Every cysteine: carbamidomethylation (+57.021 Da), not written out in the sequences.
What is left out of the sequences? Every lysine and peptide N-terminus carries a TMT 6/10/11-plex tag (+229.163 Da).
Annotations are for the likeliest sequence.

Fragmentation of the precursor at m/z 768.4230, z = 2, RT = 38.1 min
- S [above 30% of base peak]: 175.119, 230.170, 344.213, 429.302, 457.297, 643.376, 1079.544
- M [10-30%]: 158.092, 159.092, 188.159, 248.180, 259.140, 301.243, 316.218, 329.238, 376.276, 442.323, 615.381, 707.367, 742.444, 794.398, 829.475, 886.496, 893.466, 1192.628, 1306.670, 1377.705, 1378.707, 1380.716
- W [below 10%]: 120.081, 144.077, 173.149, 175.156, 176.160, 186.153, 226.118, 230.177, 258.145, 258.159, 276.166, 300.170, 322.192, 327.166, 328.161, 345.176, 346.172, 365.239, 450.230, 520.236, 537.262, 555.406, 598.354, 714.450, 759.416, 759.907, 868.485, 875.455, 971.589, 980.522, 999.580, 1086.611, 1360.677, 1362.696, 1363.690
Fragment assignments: y1+ 175.119 | y2+ 276.166 | y4+ 450.230 | y5+ 537.262 | y7+ 707.367 | y8+ 794.398 | y9+ 893.466 | y10+ 1079.544 | y11+ 1192.628 | b1+ 344.213 | b2+ 457.297 | b3+ 643.376 | b4+ 742.444 | b5+ 829.475 | b6+ 886.496 | b7+ 999.580 | b8+ 1086.611 | y1-NH3+ 158.092 | y2-NH3+ 259.140 | y3-NH3+ 346.172 | y5-NH3+ 520.236 | y9-H2O+ 875.455 | b6-H2O+ 868.485 | a1+ 316.218 | a2+ 429.302 | a3+ 615.381 | a4+ 714.450 | a7+ 971.589 | parent-H2O++ 759.416 | parent-NH3++ 759.907 | int. SGL 258.145 | int. LW 300.170 | int. SGLS 345.176 | imm. W 159.092 | intact tag 230.170
Suggested sequence: NLWVSGLSSSTR
Confidence in the match: 99%
PTMs: only the fixed ones
Calculated mass: 1534.8306 Da
Intensity explained: 73%
Cleavages seen: 10 of 11
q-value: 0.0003
From protein: Scaffold attachment factor B2 (Safb2, A0A8I6AJV7)
Organism: Rattus norvegicus
Measured neutral mass: 1534.831 Da
Order not fixed by the main ion series: none

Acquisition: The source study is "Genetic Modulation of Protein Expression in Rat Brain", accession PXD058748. The sample is from Rattus norvegicus. Sample conditions: material: whole brain. Peptides were generated by digestion with trypsin. Spectra were recorded on Orbitrap Fusion using HCD fragmentation.